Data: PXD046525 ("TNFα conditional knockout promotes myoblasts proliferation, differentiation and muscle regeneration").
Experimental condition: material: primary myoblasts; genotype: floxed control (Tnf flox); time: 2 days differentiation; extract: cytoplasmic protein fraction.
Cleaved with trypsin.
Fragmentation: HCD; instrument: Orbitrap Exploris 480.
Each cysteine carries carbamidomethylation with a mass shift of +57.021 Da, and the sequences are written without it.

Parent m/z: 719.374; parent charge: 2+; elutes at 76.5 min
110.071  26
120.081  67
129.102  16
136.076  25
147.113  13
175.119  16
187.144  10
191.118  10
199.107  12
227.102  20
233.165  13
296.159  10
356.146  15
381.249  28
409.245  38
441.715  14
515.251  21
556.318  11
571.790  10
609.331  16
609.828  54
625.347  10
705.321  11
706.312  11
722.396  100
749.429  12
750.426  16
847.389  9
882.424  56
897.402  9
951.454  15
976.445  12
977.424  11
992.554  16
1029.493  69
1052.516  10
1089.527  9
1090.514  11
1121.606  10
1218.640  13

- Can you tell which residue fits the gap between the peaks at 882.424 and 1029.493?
  Measured gap 147.069 versus residue mass 147.068: a match to phenylalanine (F).

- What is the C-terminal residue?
  R (arginine).

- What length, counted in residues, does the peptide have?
  A total of 12 residues.

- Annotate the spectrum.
  175.12 y1+, 625.35 y5+, 722.40 y6+, 882.42 y7+, 441.72 y7++, 1029.49 y8+, 515.25 y8++, 571.79 y9++, 296.16 b3+, 409.25 b4+, 556.32 b5+, 381.25 a4+, 110.07 immonium H, 120.08 immonium F

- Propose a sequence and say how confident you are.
  #1 (-17.03)-QLAIFCPHEALR: 90%

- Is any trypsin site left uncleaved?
  No.

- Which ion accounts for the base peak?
  That peak, m/z 722.396, is y6+: the last 6 residues (PHEALR), charge 1+.

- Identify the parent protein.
  Exopolyphosphatase PRUNE1 (Prune1, Q8BIW1), residues 298 to 309.